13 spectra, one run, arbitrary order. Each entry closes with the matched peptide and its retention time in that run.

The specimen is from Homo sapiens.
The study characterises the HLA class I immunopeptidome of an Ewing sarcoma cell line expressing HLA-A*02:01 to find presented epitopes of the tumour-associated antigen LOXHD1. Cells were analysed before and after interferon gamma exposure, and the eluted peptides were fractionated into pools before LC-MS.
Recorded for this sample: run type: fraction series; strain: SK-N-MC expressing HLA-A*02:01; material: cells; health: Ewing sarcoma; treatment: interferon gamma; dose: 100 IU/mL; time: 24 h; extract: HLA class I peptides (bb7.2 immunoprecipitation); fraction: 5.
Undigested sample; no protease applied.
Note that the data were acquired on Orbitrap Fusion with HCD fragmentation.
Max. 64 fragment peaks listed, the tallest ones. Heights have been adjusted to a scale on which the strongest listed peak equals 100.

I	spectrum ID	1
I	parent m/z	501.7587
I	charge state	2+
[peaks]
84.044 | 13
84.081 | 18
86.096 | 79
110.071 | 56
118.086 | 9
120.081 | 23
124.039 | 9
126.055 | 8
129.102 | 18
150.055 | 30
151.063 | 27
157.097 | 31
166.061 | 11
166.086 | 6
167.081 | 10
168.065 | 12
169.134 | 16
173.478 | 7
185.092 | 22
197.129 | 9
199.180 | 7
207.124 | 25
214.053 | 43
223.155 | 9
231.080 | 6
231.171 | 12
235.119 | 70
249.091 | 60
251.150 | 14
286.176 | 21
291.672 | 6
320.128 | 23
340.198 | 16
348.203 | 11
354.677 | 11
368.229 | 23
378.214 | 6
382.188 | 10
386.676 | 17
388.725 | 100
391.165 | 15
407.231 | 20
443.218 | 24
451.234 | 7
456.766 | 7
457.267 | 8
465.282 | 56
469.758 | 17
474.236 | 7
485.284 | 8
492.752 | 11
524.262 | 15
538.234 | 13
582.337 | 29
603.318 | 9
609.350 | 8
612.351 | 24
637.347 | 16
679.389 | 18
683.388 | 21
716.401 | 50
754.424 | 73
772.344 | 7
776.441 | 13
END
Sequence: TM(ox)AAFPHLV
Probability: 99%
Interpreted peaks: imm. L/I = 86.10; imm. H = 110.07; y1 = 118.09; imm. F = 120.08; b2-CH4SO = 185.09; PH-CO internal = 207.12; HL-CO internal = 223.16; b2-H2O = 231.08; y2 = 231.17; PH internal = 235.12; b2 = 249.09; HL internal = 251.15; b3 = 320.13; PHL internal = 348.20; y3 = 368.23; FPH internal = 382.19; b7 2+ = 386.68; b4 = 391.17; b8 2+ = 443.22; y8 2+ = 451.23; y4 = 465.28; prec-CH4SO 2+ = 469.76; b5-CH4SO = 474.24; prec-H2O 2+ = 492.75; b5 = 538.23; y5 = 612.35; y6 = 683.39; y7 = 754.42; b7 = 772.34
Recorded at 63.1 min

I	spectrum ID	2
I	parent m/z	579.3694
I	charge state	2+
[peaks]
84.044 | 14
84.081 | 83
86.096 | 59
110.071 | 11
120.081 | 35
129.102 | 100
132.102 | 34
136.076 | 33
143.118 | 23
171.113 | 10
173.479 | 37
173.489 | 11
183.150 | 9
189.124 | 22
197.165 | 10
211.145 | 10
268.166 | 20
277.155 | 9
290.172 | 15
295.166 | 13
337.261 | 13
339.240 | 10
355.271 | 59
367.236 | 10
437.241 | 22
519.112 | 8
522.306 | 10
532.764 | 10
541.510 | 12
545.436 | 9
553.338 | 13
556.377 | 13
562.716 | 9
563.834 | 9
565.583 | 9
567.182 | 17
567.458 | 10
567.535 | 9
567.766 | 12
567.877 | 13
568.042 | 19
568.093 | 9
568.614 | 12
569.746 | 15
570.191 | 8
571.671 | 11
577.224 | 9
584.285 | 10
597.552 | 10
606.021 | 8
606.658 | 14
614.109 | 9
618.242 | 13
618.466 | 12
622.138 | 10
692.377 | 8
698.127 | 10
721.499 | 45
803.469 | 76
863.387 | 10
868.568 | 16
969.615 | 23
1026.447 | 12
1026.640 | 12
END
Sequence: KLIPLGVFTGL
Probability: 99%
Interpreted peaks: imm. K-NH3 = 84.08; imm. L/I = 86.10; imm. F = 120.08; y1 = 132.10; y2-H2O = 171.11; y2 = 189.12; PLG internal = 268.17; y3 = 290.17; b3-H2O = 337.26; b3 = 355.27; PLGV internal = 367.24; y4 = 437.24; b7 = 721.50; y8 = 803.47; b8 = 868.57; b9 = 969.62; b10 = 1026.64
Recorded at 99.9 min

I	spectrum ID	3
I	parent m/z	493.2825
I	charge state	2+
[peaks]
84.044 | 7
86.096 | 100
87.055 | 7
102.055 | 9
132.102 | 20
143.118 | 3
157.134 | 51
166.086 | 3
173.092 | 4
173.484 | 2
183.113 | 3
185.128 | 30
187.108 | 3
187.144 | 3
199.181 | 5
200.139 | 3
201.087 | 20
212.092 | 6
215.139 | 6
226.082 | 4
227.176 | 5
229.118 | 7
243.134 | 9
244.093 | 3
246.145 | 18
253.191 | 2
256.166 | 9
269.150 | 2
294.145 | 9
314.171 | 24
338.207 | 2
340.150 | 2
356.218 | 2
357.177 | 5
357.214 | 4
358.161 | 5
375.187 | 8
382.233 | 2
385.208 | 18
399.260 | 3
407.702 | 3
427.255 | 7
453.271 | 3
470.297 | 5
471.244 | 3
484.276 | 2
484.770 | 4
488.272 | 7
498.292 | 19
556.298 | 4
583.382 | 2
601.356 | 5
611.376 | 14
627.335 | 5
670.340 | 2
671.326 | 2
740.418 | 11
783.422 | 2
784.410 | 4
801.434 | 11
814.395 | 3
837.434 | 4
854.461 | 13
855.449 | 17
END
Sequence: AIAELLENI
Probability: 99%
Interpreted peaks: imm. E-H2O = 84.04; imm. L/I = 86.10; imm. N = 87.06; imm. E = 102.06; y1 = 132.10; a2 = 157.13; AE-CO internal = 173.09; b2 = 185.13; LL-CO internal = 199.18; AE internal = 201.09; EL-CO internal = 215.14; EN-H2O internal = 226.08; LL internal = 227.18; y2-NH3 = 229.12; EL internal = 243.13; EN internal = 244.09; y2 = 246.15; b3 = 256.17; IAE internal = 314.17; ELL-H2O internal = 338.21; ELL internal = 356.22; y3-H2O = 357.18; a4 = 357.21; y3-NH3 = 358.16; y3 = 375.19; b4 = 385.21; IAEL internal = 427.26; a5 = 470.30; y4-NH3 = 471.24; prec-H2O 2+ = 484.28; prec-NH3 2+ = 484.77; y4 = 488.27; b5 = 498.29; a6 = 583.38; y5 = 601.36; b6 = 611.38; b7 = 740.42; y7-H2O = 783.42; y7-NH3 = 784.41; y7 = 801.43; b8-NH3 = 837.43; b8 = 854.46
Recorded at 101.4 min

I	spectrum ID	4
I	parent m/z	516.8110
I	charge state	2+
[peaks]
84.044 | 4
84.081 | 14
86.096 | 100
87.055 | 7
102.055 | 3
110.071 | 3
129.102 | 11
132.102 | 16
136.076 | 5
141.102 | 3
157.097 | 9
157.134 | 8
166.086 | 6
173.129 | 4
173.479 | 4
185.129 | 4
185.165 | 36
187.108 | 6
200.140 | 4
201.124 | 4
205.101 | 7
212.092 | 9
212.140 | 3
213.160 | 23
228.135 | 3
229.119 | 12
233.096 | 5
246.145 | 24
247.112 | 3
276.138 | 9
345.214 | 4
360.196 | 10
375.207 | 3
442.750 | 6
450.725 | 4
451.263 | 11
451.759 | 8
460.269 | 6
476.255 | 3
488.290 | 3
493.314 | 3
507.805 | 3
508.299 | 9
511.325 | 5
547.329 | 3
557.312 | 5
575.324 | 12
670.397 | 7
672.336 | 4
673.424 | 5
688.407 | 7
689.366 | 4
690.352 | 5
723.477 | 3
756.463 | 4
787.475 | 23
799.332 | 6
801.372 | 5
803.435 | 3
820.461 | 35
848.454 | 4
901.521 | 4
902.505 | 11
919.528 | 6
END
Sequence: IVM(ox)KSIVNL
Probability: 99%
Interpreted peaks: imm. K-NH3 = 84.08; imm. L/I = 86.10; imm. N = 87.06; y1 = 132.10; SI-CO internal = 173.13; a2 = 185.17; SI internal = 201.12; b2 = 213.16; y2-H2O = 228.14; y2-NH3 = 229.12; y2 = 246.15; VM(ox) internal = 247.11; M(ox)K internal = 276.14; y3 = 345.21; b3 = 360.20; VM(ox)K internal = 375.21; b8-NH3 2+ = 442.75; b8 2+ = 451.26; y8-NH3 2+ = 451.76; y8 2+ = 460.27; M(ox)KSI internal = 476.26; b4 = 488.29; prec-H2O 2+ = 507.81; prec-NH3 2+ = 508.30; b5-CH4SO = 511.33; a5 = 547.33; b5-H2O = 557.31; b5 = 575.32; b6-H2O = 670.40; y6 = 673.42; b6 = 688.41; b7-CH4SO = 723.48; y7-CH4SO = 756.46; b7 = 787.48; y7-NH3 = 803.44; y7 = 820.46; b8 = 901.52; y8-NH3 = 902.51; y8 = 919.53
Recorded at 54.5 min

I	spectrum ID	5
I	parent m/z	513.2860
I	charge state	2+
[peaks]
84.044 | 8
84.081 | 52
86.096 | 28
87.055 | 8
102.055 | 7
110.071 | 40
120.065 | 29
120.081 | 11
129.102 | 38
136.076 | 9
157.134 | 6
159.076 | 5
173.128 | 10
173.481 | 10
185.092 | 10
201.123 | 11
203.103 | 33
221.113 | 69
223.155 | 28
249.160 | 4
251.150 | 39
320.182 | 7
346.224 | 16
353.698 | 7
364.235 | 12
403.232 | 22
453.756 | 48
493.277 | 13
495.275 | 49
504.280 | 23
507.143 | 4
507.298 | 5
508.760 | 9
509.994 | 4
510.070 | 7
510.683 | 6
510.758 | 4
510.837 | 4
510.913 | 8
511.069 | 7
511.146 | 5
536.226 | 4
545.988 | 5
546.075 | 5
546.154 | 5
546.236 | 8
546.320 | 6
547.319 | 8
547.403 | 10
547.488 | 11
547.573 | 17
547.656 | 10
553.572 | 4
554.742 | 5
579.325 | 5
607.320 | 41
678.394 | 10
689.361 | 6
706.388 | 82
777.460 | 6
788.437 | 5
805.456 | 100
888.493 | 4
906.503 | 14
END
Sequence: HLIENVVTT
Probability: 99%
Interpreted peaks: imm. E-H2O = 84.04; imm. L/I = 86.10; imm. N = 87.06; y1-H2O = 102.06; imm. H = 110.07; y1 = 120.07; VT-CO internal = 173.13; VT internal = 201.12; y2-H2O = 203.10; y2 = 221.11; a2 = 223.16; b2 = 251.15; y3 = 320.18; b3-H2O = 346.22; b6 2+ = 353.70; b3 = 364.24; b7 2+ = 403.23; b8 2+ = 453.76; b4 = 493.28; prec-H2O 2+ = 504.28; a5 = 579.33; b5 = 607.32; a6 = 678.39; b6-NH3 = 689.36; b6 = 706.39; a7 = 777.46; b7-NH3 = 788.44; b7 = 805.46; b8 = 906.50
Recorded at 52.1 min

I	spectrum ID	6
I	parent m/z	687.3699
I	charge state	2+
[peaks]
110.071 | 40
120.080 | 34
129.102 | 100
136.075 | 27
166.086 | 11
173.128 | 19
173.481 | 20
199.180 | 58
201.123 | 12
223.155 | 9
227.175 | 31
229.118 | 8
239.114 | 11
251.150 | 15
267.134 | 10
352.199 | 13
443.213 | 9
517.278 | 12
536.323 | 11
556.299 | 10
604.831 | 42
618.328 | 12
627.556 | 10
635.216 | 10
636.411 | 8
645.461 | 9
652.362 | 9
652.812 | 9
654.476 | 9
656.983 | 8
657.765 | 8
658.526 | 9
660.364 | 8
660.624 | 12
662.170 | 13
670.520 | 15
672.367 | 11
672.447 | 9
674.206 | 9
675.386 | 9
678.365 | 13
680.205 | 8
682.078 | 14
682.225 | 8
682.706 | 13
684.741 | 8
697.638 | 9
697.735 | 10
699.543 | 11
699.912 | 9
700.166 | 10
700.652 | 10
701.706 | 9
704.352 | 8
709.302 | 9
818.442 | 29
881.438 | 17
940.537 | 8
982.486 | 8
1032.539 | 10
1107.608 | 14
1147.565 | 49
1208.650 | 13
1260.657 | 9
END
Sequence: ILDDVSLTHLTF
Probability: 99%
Interpreted peaks: imm. H = 110.07; imm. F = 120.08; y1 = 166.09; a2 = 199.18; b2 = 227.18; y2 = 267.13; LTH internal = 352.20; LDDV internal = 443.21; y4 = 517.28; b5 = 556.30; b11 2+ = 604.83; y5 = 618.33; prec-H2O 2+ = 678.37; y7 = 818.44; y9 = 1032.54; b10 = 1107.61; y10 = 1147.57; b11 = 1208.65; y11 = 1260.66
Recorded at 93.8 min

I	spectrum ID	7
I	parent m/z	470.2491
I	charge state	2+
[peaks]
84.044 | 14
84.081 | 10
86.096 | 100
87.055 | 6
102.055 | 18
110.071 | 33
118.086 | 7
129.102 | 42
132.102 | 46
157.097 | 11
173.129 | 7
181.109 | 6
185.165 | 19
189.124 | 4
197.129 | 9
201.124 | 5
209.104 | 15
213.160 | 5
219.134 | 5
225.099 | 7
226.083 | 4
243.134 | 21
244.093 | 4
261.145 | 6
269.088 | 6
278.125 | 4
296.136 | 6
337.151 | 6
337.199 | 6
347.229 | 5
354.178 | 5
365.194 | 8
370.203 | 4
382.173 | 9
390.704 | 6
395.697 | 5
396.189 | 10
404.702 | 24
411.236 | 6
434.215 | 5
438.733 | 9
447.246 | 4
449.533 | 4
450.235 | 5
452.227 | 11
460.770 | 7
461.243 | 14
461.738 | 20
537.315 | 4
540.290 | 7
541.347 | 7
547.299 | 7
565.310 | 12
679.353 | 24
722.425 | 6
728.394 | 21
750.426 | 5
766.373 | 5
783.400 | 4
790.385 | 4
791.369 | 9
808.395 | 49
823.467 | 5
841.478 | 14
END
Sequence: GVAHSINEL
Probability: 99%
Interpreted peaks: imm. E-H2O = 84.04; imm. L/I = 86.10; imm. N = 87.06; imm. E = 102.06; imm. H = 110.07; a2 = 129.10; y1 = 132.10; b2 = 157.10; SI-CO internal = 173.13; AH-CO internal = 181.11; SI internal = 201.12; AH internal = 209.10; HS internal = 225.10; NE-H2O internal = 226.08; y2-H2O = 243.13; NE internal = 244.09; y2 = 261.15; AHS-H2O internal = 278.13; AHS internal = 296.14; a4 = 337.20; b4 = 365.19; b8-H2O 2+ = 395.70; b8-NH3 2+ = 396.19; b8 2+ = 404.70; b5-H2O = 434.22; b5 = 452.23; prec-H2O 2+ = 461.24; prec-NH3 2+ = 461.74; a6 = 537.32; b6-H2O = 547.30; b6 = 565.31; b7 = 679.35; y7-NH3 = 766.37; y7 = 783.40; b8-H2O = 790.39; b8-NH3 = 791.37; b8 = 808.40
Recorded at 42.7 min

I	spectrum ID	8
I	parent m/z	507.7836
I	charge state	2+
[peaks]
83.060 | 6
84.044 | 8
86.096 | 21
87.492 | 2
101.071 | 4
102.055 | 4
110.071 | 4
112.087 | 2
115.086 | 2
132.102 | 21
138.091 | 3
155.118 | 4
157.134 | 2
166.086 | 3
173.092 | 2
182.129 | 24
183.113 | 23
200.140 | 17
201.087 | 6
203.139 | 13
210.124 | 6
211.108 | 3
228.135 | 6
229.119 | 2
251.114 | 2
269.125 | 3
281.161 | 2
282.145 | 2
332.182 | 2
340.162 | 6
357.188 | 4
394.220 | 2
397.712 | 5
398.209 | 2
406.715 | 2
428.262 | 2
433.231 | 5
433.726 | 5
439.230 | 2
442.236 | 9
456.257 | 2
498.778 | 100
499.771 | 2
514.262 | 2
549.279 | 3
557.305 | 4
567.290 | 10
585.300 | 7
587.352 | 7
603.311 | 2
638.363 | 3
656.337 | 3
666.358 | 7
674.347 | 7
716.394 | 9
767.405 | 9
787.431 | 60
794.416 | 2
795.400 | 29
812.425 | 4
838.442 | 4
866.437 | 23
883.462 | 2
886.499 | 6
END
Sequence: QVAERVEAL
Probability: 99%
Interpreted peaks: imm. E-H2O = 84.04; imm. L/I = 86.10; a1 = 101.07; imm. E = 102.06; imm. R-NH3 = 112.09; y1 = 132.10; AE-CO internal = 173.09; a2 = 200.14; AE internal = 201.09; y2 = 203.14; b2-H2O = 210.12; b2-NH3 = 211.11; b2 = 228.14; VE internal = 229.12; b3-H2O = 281.16; b3-NH3 = 282.15; y3 = 332.18; AER internal = 357.19; y7 2+ = 394.22; b7-H2O 2+ = 397.71; b7 2+ = 406.72; b8-H2O 2+ = 433.23; b8-NH3 2+ = 433.73; b8 2+ = 442.24; VAER internal = 456.26; prec-H2O 2+ = 498.78; ERVE internal = 514.26; b5-NH3 = 567.29; y5 = 587.35; b6-NH3 = 666.36; y6 = 716.39; y7 = 787.43; b7-H2O = 794.42; b7-NH3 = 795.40; b7 = 812.43; b8-NH3 = 866.44; b8 = 883.46; y8 = 886.50
Recorded at 42.1 min

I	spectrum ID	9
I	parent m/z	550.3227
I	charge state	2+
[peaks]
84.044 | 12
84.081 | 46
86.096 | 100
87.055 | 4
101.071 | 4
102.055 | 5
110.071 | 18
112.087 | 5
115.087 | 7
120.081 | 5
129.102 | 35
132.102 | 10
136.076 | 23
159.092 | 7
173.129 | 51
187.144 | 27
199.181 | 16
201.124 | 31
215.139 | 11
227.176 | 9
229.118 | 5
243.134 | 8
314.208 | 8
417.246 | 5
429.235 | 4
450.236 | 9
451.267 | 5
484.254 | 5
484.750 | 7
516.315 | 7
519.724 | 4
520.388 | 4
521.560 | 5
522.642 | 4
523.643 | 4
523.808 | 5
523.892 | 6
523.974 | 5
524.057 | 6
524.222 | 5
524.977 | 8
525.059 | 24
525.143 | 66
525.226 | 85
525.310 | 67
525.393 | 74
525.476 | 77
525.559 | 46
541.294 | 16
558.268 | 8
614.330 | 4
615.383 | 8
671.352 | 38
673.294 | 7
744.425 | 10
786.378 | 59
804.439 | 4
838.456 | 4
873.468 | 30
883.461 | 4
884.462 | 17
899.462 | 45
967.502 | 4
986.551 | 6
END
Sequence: ILEEVVREL
Probability: 99%
Interpreted peaks: imm. E-H2O = 84.04; imm. L/I = 86.10; imm. E = 102.06; imm. R-NH3 = 112.09; y1 = 132.10; a2 = 199.18; b2 = 227.18; y2-H2O = 243.13; y3 = 417.25; y4 = 516.32; y5 = 615.38; y6 = 744.43; y7 = 873.47; y8 = 986.55
Apparently also in the isolation window: SLIDGYYRL, 2+, precursor 550.29. Ions: b2 = 201.12; b3 = 314.21; b4 = 429.24; y3 = 451.27; y4 = 614.33; y5 = 671.35; y6 = 786.38; y7 = 899.46
Recorded at 77.3 min

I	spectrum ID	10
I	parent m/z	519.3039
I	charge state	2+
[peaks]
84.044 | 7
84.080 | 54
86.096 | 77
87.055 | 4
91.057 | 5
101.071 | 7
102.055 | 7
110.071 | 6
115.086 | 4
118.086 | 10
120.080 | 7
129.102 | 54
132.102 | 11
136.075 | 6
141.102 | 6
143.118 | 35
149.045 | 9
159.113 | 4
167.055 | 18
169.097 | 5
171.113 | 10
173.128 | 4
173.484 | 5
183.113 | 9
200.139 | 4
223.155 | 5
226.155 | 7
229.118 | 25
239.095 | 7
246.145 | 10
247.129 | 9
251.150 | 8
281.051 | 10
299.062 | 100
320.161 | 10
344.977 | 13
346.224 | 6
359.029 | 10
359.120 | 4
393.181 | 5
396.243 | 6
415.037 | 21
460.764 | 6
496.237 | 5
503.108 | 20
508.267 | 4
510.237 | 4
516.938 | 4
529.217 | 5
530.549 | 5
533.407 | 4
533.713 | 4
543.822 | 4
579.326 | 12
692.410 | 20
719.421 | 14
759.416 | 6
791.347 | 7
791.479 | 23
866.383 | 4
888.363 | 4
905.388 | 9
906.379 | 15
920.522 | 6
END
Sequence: HLLTNLVEV
Probability: 98%
Interpreted peaks: imm. E-H2O = 84.04; imm. L/I = 86.10; imm. N = 87.06; imm. E = 102.06; imm. H = 110.07; y1 = 118.09; a2 = 223.16; y2-H2O = 229.12; y2 = 247.13; b2 = 251.15; b3-H2O = 346.22; b7 2+ = 396.24; b8 2+ = 460.76; b5 = 579.33; b6 = 692.41; b7 = 791.48; b8 = 920.52
Recorded at 77.2 min

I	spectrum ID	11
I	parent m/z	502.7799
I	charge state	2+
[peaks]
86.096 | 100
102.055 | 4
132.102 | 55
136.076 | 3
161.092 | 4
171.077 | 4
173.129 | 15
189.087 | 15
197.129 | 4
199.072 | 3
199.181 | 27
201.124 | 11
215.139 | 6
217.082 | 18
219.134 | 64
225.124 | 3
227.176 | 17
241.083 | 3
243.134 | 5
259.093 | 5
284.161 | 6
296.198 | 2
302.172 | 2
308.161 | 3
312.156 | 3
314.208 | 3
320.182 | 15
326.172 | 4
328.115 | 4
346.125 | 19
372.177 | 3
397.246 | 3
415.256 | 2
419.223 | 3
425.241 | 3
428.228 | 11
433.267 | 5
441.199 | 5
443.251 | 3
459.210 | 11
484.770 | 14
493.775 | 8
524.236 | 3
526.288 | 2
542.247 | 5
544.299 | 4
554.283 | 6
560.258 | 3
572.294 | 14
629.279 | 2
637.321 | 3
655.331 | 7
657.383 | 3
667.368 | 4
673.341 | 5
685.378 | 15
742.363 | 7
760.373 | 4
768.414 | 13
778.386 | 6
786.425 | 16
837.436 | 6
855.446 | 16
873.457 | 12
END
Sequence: LLSEELTSL
Probability: 99%
Interpreted peaks: imm. L/I = 86.10; imm. E = 102.06; y1 = 132.10; TS-CO internal = 161.09; TS-H2O internal = 171.08; TS internal = 189.09; LT-H2O internal = 197.13; SE-H2O internal = 199.07; a2 = 199.18; y2-H2O = 201.12; LT internal = 215.14; SE internal = 217.08; y2 = 219.13; EL-H2O internal = 225.12; b2 = 227.18; EE-H2O internal = 241.08; EL internal = 243.13; EE internal = 259.09; b3-H2O = 296.20; y3-H2O = 302.17; b3 = 314.21; y3 = 320.18; SEE-H2O internal = 328.12; SEE internal = 346.13; EEL internal = 372.18; y4-H2O = 415.26; b4-H2O = 425.24; y4 = 433.27; b4 = 443.25; LSEE internal = 459.21; prec-H2O 2+ = 493.78; y5-H2O = 544.30; b5-H2O = 554.28; b5 = 572.29; a6 = 657.38; b6-H2O = 667.37; y6-H2O = 673.34; b6 = 685.38; y7-H2O = 760.37; b7-H2O = 768.41; y7 = 778.39; b7 = 786.43; b8-H2O = 855.45; b8 = 873.46
Recorded at 86.8 min

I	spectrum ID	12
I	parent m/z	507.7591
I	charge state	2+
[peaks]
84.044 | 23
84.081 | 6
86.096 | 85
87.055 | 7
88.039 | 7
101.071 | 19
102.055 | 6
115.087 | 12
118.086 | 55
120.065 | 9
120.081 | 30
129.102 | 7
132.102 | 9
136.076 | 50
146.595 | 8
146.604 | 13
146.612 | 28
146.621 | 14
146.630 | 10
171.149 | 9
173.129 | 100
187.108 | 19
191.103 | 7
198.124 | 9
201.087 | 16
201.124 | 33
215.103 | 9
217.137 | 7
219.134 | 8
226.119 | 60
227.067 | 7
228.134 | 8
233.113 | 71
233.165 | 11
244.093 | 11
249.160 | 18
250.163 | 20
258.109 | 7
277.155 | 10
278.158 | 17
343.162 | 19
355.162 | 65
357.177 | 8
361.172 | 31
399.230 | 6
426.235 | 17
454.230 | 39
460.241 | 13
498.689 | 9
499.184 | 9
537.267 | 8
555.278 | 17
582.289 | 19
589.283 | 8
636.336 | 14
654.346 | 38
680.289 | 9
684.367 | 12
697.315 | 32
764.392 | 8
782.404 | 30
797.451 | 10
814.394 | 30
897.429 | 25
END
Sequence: SLPQEVQDV
Probability: 99%
Interpreted peaks: imm. E-H2O = 84.04; imm. L/I = 86.10; imm. D = 88.04; imm. Q = 101.07; imm. E = 102.06; y1 = 118.09; a2 = 173.13; PQ-CO internal = 198.12; b2 = 201.12; y2-H2O = 215.10; PQ internal = 226.12; VQ internal = 228.13; y2 = 233.11; QD internal = 244.09; QE internal = 258.11; y3-H2O = 343.16; PQE internal = 355.16; QEV internal = 357.18; y3 = 361.17; b4 = 426.24; PQEV internal = 454.23; y4 = 460.24; b5-H2O = 537.27; b5 = 555.28; PQEVQ internal = 582.29; y5 = 589.28; b6-H2O = 636.34; b6 = 654.35; PQEVQD internal = 697.32; b7-H2O = 764.39; b7 = 782.40; y7 = 814.39; b8 = 897.43
Recorded at 59.7 min

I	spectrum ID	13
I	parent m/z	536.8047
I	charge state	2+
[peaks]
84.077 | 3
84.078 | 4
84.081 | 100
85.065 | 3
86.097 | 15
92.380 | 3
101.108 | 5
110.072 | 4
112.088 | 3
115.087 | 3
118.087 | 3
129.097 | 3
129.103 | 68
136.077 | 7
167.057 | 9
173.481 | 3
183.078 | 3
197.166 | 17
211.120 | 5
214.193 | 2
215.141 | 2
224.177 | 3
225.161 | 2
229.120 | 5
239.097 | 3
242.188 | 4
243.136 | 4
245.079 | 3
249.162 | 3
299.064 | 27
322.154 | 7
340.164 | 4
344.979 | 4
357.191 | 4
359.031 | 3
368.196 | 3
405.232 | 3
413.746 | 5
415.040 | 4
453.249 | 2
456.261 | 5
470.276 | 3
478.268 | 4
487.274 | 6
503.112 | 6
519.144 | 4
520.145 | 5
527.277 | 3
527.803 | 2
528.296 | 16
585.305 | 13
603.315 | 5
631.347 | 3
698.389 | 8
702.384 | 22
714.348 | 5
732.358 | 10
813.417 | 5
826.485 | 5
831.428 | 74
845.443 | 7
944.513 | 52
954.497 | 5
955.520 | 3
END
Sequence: KIEARIDEV
Probability: 99%
Interpreted peaks: imm. K-NH3 = 84.08; imm. L/I = 86.10; a1 = 101.11; imm. R-NH3 = 112.09; y1 = 118.09; a2 = 214.19; b2-H2O = 224.18; b2-NH3 = 225.16; y2-H2O = 229.12; b2 = 242.19; EAR internal = 357.19; b7-NH3 2+ = 405.23; b7 2+ = 413.75; ARID internal = 456.26; IEAR internal = 470.28; b8 2+ = 478.27; prec-H2O 2+ = 527.80; prec-NH3 2+ = 528.30; y5 = 631.35; y6 = 702.38; y7-H2O = 813.42; b7 = 826.49; y7 = 831.43; y8 = 944.51; b8 = 955.52
Recorded at 38.4 min